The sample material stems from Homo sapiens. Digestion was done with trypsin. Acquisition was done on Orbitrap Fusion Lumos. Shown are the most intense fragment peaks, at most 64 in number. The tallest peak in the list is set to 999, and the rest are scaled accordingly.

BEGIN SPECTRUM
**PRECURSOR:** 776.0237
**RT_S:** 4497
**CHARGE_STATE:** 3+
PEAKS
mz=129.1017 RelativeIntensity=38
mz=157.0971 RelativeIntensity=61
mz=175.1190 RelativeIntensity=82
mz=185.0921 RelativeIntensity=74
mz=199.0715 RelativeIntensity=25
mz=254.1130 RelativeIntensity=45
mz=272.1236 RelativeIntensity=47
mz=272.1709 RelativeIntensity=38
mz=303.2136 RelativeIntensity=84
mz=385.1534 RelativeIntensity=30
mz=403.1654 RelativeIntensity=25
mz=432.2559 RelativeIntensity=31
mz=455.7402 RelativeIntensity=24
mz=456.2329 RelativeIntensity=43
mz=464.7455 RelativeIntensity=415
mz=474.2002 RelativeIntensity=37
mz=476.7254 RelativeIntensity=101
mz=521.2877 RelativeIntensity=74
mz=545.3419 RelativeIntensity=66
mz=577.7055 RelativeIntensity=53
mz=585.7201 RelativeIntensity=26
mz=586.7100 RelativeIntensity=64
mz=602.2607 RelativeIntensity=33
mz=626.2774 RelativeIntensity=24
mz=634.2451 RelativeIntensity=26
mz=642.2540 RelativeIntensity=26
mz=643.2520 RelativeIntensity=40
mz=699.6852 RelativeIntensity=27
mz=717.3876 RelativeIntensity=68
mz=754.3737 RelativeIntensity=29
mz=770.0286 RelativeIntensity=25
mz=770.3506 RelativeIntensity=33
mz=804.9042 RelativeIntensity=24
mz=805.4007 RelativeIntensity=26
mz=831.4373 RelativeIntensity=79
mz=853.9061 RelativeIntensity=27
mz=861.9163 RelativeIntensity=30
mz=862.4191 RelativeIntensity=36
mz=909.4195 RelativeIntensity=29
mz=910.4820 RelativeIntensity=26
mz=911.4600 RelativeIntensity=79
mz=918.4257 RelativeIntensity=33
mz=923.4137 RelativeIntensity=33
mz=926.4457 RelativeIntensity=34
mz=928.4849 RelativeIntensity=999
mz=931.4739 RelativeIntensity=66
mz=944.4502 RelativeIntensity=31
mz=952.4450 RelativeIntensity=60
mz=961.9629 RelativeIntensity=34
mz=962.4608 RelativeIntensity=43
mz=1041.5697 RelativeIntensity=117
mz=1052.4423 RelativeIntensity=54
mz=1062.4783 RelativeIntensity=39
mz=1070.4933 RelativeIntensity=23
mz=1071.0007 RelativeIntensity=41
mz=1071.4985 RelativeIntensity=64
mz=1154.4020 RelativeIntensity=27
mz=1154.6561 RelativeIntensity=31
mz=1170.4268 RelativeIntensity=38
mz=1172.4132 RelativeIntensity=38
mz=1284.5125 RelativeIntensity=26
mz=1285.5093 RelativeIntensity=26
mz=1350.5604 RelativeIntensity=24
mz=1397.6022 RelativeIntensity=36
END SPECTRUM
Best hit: SPSMAQDSGASELLPNGDLEKR + an aluminium ion in place of three protons (+23.958 Da) (site open)
Confidence: 90%
Protein match: DNA (cytosine-5)-methyltransferase 3A (DNMT3A, Q9Y6K1) | Protein's organism: Homo sapiens | Observed mass: 2325.049 Da
Interpreted peaks: a2+ (157.0971); y1+ (175.1190); b2+ (185.0921); b3-H2O+ (254.1130); b3+ (272.1236); y2+ (303.2136); b4-H2O+ (385.1534); b4+ (403.1654); y3+ (432.2559); y8-H2O++ (455.7402); y8-NH3++ (456.2329); y8++ (464.7455); b5+ (474.2002); y9++ (521.2877); y4+ (545.3419); b6+ (602.2607); int(PNGDLE) (626.2774); y6+ (717.3876); precursor-H2O+++ (770.0286); precursor-NH3+++ (770.3506); y15++ (805.4007); y7+ (831.4373); y16-H2O++ (853.9061); y8-H2O+ (910.4820); y8-NH3+ (911.4600); y17-NH3++ (918.4257); y8+ (928.4849); y18++ (962.4608); y9+ (1041.5697); y20-H2O++ (1062.4783); y20++ (1071.4985); b12-H2O+ (1154.4020); y10+ (1154.6561); b12+ (1172.4132); b13+ (1285.5093)